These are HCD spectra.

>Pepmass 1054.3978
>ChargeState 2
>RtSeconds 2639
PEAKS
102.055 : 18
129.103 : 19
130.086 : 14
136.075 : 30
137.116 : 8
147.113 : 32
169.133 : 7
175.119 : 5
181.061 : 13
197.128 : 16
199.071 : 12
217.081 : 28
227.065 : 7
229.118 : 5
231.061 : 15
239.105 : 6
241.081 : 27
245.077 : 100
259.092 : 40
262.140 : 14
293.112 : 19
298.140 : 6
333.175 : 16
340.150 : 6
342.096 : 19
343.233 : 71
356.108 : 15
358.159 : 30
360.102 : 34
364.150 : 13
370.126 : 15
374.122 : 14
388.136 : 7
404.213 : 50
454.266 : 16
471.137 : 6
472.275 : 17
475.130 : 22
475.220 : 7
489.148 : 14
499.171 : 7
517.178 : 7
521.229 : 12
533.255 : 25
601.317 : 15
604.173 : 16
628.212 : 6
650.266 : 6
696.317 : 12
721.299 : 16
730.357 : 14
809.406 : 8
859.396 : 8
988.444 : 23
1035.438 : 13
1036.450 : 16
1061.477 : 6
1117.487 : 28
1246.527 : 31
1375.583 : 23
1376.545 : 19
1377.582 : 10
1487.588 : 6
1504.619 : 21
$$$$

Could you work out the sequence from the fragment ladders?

Precursor at m/z 1054.3978 and 2+, hence neutral mass 2106.781 Da.

We read the y series from the C-terminus, starting from water plus a proton (19.018):
y1 147.113: +128.095 = K
y3 343.233: +196.120 = possibly P + V
y4 472.275: +129.042 = E
y5 601.317: +129.042 = E
y6 730.357: +129.040 = E
y7 859.396: +129.039 = E
y8 988.444: +129.048 = E
y9 1117.487: +129.043 = E
y10 1246.527: +129.040 = E
y11 1375.583: +129.056 = E
y12 1504.619: +129.036 = E
MH+ - last y ion: 603.17 = a stretch of undetermined residues

b ladder (N-terminus first), start = proton (1.007):
b2 245.077: +244.070 = possibly D + E, or M(+15.99) + P
b3 360.102: +115.025 = D
b4 475.130: +115.028 = D
b5 604.173: +129.043 = E

Result: [gap 244.070]DDEEEEEEEEEE[gap 196.120]K, incomplete where a mass is shown.

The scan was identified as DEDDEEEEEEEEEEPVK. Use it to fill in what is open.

244.070 = DE (calculated 244.070)
196.120 = PV (calculated 196.121)
The peptide's calculated mass is 2106.776 Da.

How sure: 0.99
Annotated peaks: 102.055 is Imm-E; 129.103 is y1-H2O; 130.086 is y1-NH3; 147.113 is y1; 169.133 is int PV-CO; 197.128 is int PV; 217.081 is a2; 227.065 is b2-H2O; 231.061 is int DD; 241.081 is int EE-H2O; 245.077 is b2; 259.092 is int EE; 342.096 is b3-H2O; 343.233 is y3; 356.108 is int DEE-H2O; 360.102 is b3; 370.126 is int EEE-H2O; 374.122 is int DEE; 388.136 is int EEE; 454.266 is y4-H2O; 472.275 is y4; 475.130 is b4; 489.148 is int EDDE; 517.178 is int EEEE; 601.317 is y5; 604.173 is b5; 730.357 is y6; 859.396 is y7; 988.444 is y8; 1117.487 is y9; 1246.527 is y10; 1375.583 is y11; 1487.588 is y12-NH3; 1504.619 is y12